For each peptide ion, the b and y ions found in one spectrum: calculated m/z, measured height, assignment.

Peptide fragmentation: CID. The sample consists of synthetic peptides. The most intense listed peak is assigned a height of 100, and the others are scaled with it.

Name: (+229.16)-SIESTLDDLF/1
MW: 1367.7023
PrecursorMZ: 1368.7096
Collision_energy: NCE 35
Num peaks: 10
430.286 1 b2
559.329 16 b3
646.361 9 b4
747.409 10 b5
860.493 13 b6
939.431 2 y8
975.520 61 b7
1052.515 1 y9
1090.547 100 b8
1203.631 73 b9

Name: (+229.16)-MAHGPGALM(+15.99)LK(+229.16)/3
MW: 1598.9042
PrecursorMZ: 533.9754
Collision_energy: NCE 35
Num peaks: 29
285.157 6 b3^2
313.668 6 b4^2
318.701 2 y3^2
361.211 2 b1
362.194 5 b5^2
375.243 8 y4^2
376.276 53 y1
390.705 47 b6^2
410.762 1 y5^2
426.223 60 b7^2
432.248 10 b2
482.765 100 b8^2
487.799 42 y7^2
489.360 66 y2
516.310 65 y8^2
556.283 65 b9^2
569.307 49 b3
612.825 24 b10^2
620.358 3 y10^2
626.328 26 b4
636.395 48 y3
723.381 8 b5
749.479 18 y4
780.402 2 b6
820.516 5 y5
851.440 6 b7
877.538 3 y6
964.524 2 b8
974.591 1 y7

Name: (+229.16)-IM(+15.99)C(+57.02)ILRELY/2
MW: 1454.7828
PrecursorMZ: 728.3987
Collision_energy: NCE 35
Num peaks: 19
295.165 4 y2
343.254 30 b1
424.208 1 y3
490.290 7 b2
516.798 31 b6^2
557.275 2 y8^2
580.309 19 y4
581.320 76 b7^2
637.862 100 b8^2
650.320 16 b3
693.393 11 y5
763.404 21 b4
806.477 9 y6
876.488 19 b5
966.508 17 y7
1032.590 2 b6
1113.543 20 y8
1161.632 2 b7
1274.716 1 b8

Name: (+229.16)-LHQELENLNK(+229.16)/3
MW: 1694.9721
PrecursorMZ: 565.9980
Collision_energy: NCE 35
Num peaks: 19
304.690 5 b3^2
343.254 1 b1
359.226 2 y4^2
369.211 26 b4^2
376.276 15 y1
425.753 21 b5^2
480.313 11 b2
490.319 100 y2
544.811 3 y7^2
547.296 49 b7^2
603.403 64 y3
608.372 4 b3
660.859 16 b9^2
717.446 16 y4
737.414 6 b4
846.488 6 y5
850.498 4 b5
959.572 2 y6
979.541 4 b6

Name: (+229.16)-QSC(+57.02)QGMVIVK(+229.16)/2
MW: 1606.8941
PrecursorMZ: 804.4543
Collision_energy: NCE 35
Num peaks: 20
358.229 30 b1
376.276 100 y1
445.261 28 b2
475.344 72 y2
502.312 4 y7^2
588.428 59 y3
605.291 9 b3
625.844 4 y9^2
687.497 48 y4
733.350 35 b4
790.372 28 b5
818.537 13 y5
875.559 50 y6
921.412 65 b6
1003.617 24 y7
1020.480 91 b7
1133.564 83 b8
1163.648 24 y8
1232.633 74 b9
1250.680 74 y9

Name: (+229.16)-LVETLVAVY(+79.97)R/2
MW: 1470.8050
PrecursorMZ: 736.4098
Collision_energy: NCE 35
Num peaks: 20
343.254 31 b1
344.165 5 y5^2
400.707 8 y6^2
418.149 9 y2
442.323 27 b2
517.217 9 y3
565.286 2 y9^2
571.365 42 b3
588.254 37 y4
672.413 29 b4
687.323 100 y5
785.497 36 b5
800.407 16 y6
884.565 47 b6
901.454 34 y7
955.603 29 b7
1030.497 15 y8
1054.671 18 b8
1129.565 43 y9
1297.701 13 b9

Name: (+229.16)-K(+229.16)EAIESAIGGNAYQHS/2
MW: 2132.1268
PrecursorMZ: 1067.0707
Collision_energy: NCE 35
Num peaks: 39
371.167 2 y3
473.723 2 y9^2
534.231 3 y4
587.428 27 b1
605.268 5 y5
617.278 2 y12^2
650.897 9 b8^2
673.820 2 y13^2
679.408 5 b9^2
707.919 4 b10^2
709.339 2 y14^2
716.471 12 b2
719.311 5 y6
764.940 23 b11^2
773.860 6 y15^2
776.332 8 y7
787.508 10 b3
800.459 39 b12^2
833.354 21 y8
881.991 23 b13^2
900.592 22 b4
946.438 67 y9
1014.549 100 b15^2
1017.475 12 y10
1029.635 31 b5
1104.507 10 y11
1116.667 9 b6
1187.704 20 b7
1233.549 6 y12
1300.788 34 b8
1346.634 3 y13
1357.809 10 b9
1414.831 7 b10
1417.671 6 y14
1528.874 11 b11
1546.713 5 y15
1599.911 11 b12
1762.974 10 b13
1891.033 11 b14

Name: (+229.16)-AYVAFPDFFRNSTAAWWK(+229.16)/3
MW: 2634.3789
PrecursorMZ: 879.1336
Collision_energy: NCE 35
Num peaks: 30
301.207 3 b1
376.276 9 y1
464.271 7 b2
562.355 10 y2
563.339 12 b3
634.376 14 b4
674.870 2 y9^2
722.385 5 b10^2
748.434 14 y3
779.406 7 b11^2
781.445 20 b5
819.471 8 y4
821.938 100 y11^2
822.922 18 b12^2
890.509 3 y5
908.965 4 b14^2
927.978 12 y13^2
944.483 9 b15^2
991.556 3 y6
993.524 31 b7
1001.512 11 y14^2
1037.031 18 y15^2
1078.588 5 y7
1086.565 12 y16^2
1130.562 6 b17^2
1140.593 4 b8
1168.097 11 y17^2
1192.631 4 y8
1287.661 2 b9
1642.869 1 y11

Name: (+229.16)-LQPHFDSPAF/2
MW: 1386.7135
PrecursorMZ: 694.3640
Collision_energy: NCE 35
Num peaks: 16
334.176 9 y3
343.254 4 b1
421.208 4 y4
426.750 2 b5^2
471.313 14 b2
484.264 13 b6^2
527.780 19 b7^2
568.366 4 b3
576.306 14 b8^2
611.825 100 b9^2
683.304 2 y6
705.424 8 b4
852.493 7 b5
917.415 6 y8
967.520 11 b6
1054.552 18 b7

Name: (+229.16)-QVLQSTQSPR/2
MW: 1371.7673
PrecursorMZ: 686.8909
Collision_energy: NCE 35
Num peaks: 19
272.172 11 y2
338.175 2 y6^2
358.229 84 b1
359.204 16 y3
457.297 63 b2
458.746 10 y8^2
487.262 8 y4
570.381 52 b3
588.310 16 y5
675.342 30 y6
698.440 38 b4
785.472 26 b5
803.401 45 y7
886.520 16 b6
916.485 88 y8
1014.578 29 b7
1015.553 100 y9
1101.610 40 b8
1198.663 8 b9

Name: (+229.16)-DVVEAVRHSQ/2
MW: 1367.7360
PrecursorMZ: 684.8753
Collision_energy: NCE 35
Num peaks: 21
234.108 4 y2
345.197 100 b1
371.167 22 y3
444.266 46 b2
499.795 61 b7^2
512.780 3 y9^2
527.268 19 y4
543.334 43 b3
568.325 16 b8^2
611.841 52 b9^2
626.337 18 y5
672.377 58 b4
697.374 62 y6
743.414 51 b5
826.417 50 y7
842.482 43 b6
925.485 59 y8
998.583 32 b7
1024.553 61 y9
1135.642 3 b8
1222.674 2 b9

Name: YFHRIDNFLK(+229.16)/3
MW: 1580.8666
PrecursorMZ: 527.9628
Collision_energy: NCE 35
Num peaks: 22
245.184 2 y2^2
311.139 7 b2
318.718 3 y3^2
359.195 3 b5^2
375.739 4 y4^2
376.276 59 y1
416.709 22 b6^2
433.253 5 y5^2
448.198 8 b3
473.730 37 b7^2
489.360 48 y2
547.264 53 b8^2
567.845 18 y7^2
604.299 43 b4
636.428 100 y3
709.909 8 y9^2
717.383 2 b5
750.471 9 y4
832.410 1 b6
865.498 1 y5
946.453 3 b7
1093.521 2 b8

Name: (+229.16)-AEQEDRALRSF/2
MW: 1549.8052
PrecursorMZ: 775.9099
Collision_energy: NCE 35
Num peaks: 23
301.207 6 b1
375.224 2 y6^2
409.219 2 y3
430.250 14 b2
479.743 2 b6^2
497.259 3 y8^2
515.262 2 b7^2
522.303 4 y4
558.308 8 b3
561.289 10 y9^2
571.804 3 b8^2
593.341 11 y5
625.810 2 y10^2
649.854 49 b9^2
687.351 27 b4
693.370 37 b10^2
749.442 80 y6
802.378 100 b5
864.469 12 y7
958.479 5 b6
1029.516 2 b7
1121.570 6 y9
1142.600 4 b8